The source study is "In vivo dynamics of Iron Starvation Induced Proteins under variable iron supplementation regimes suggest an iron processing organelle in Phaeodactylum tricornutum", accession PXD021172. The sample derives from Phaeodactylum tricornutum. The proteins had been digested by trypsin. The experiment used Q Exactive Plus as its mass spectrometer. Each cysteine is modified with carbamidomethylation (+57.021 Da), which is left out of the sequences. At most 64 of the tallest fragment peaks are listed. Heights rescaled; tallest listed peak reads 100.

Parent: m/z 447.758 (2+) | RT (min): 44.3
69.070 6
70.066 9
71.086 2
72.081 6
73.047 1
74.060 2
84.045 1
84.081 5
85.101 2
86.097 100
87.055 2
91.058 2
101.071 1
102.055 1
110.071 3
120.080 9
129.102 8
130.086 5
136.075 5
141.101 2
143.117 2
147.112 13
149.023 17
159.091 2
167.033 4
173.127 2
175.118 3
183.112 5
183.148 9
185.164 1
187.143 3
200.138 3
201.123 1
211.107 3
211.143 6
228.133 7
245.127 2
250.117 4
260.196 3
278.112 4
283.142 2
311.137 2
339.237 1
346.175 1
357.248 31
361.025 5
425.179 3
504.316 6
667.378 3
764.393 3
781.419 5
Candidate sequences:
- INYFPIK, 99%
Explained intensity: 78%
Bond coverage: 6 of 6
Species: Phaeodactylum tricornutum
Precursor neutral mass: 893.501 Da
Stretches of unproven order: none
Fragment assignments: 147.112 = y1 | 260.196 = y2 | 357.248 = y3 | 504.316 = y4 | 667.378 = y5 | 781.419 = y6 | 228.133 = b2 | 129.102 = y1-H2O | 130.086 = y1-NH3 | 339.237 = y3-H2O | 764.393 = y6-NH3 | 211.107 = b2-NH3 | 200.138 = a2 | 183.148 = int PI-CO | 211.143 = int PI | 245.127 = int FP | 250.117 = int NY-CO | 278.112 = int NY | 283.142 = int YF-CO | 311.137 = int YF | 425.179 = int NYF | 70.066 = imm P | 84.081 = imm K-NH3 | 86.097 = imm L/I | 87.055 = imm N | 120.080 = imm F | 136.075 = imm Y